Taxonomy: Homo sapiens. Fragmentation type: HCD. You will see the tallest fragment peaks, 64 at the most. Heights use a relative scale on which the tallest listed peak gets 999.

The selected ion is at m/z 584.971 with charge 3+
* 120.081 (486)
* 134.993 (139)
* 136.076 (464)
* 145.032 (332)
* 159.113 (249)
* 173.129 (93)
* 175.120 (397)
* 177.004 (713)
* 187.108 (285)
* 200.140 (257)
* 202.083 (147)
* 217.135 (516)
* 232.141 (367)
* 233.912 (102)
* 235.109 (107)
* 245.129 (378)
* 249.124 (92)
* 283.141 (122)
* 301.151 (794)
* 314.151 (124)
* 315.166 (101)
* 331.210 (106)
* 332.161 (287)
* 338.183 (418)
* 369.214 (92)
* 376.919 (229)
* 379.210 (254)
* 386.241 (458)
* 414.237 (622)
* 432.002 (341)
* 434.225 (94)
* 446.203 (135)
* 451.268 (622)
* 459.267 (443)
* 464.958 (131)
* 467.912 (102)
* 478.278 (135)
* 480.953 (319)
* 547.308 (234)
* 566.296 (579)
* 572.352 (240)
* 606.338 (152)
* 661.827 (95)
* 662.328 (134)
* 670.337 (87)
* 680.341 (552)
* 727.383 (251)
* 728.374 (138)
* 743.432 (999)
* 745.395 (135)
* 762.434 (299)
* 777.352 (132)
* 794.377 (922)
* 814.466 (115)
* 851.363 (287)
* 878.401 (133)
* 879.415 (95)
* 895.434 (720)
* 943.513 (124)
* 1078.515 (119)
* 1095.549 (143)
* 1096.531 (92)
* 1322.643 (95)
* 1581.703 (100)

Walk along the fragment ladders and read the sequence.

For the precursor at m/z 584.971 in charge state 3+, the neutral mass is 1751.891 Da.

In the y series, reading runs from the C-terminus and begins at water plus a proton (19.018):
y1 175.120: +156.102 = R
y2 338.183: +163.063 = Y
y3 451.268: +113.085 = L/I
y4 566.296: +115.028 = D
y5 680.341: +114.045 = N
y6 794.377: +114.036 = N
y7 895.434: +101.057 = T
y9 1095.549: +200.115 = tentatively L/I + S, or T + V, order unknown
What remains between the final y ion and the whole peptide (MH+)? 657.35 = an unresolved gap

The b ions, taken from the N-terminus, build up from a proton (1.007):
b2 187.108: +186.101 = tentatively S + V, order unknown
b3 301.151: +114.043 = N
b4 414.237: +113.086 = L/I
b 745.395: +331.158 = an unresolved gap

From b 414.237, y 1095.549 and the neutral mass: 244.12 = tentatively F + P, or L/I + M, order unknown
From b 745.395, y 1095.549 and the neutral mass: 87.04 = S
From b 745.395, y 895.434 and the neutral mass: 113.08 = L/I

Putting the steps together: [186.101]NL[244.12]SLTNNDLYR. This is not a full sequence. Any L could be I.

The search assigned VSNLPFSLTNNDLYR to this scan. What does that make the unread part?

186.101 Da is VS, whose residues add up to 186.100.
244.12 Da is PF, whose residues add up to 244.121.
Peptide mass: 1751.884 Da (calculated).

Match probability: 99%
Annotation:
175.120: y1
338.183: y2
451.268: y3
566.296: y4
680.341: y5
794.377: y6
895.434: y7
1095.549: y9
670.337: y11²⁺
187.108: b2
301.151: b3
414.237: b4
745.395: b7
662.328: y5-H2O
332.161: y5-NH3²⁺
777.352: y6-NH3
878.401: y7-NH3
1078.515: y9-NH3
1322.643: y11-NH3
661.827: y11-NH3²⁺
283.141: b3-H2O
727.383: b7-H2O
159.113: a2
386.241: a4
202.083: internal-SN
217.135: internal-PF-CO
235.109: internal-FS
245.129: internal-PF
315.166: internal-SNL
120.081: imm F
136.076: imm Y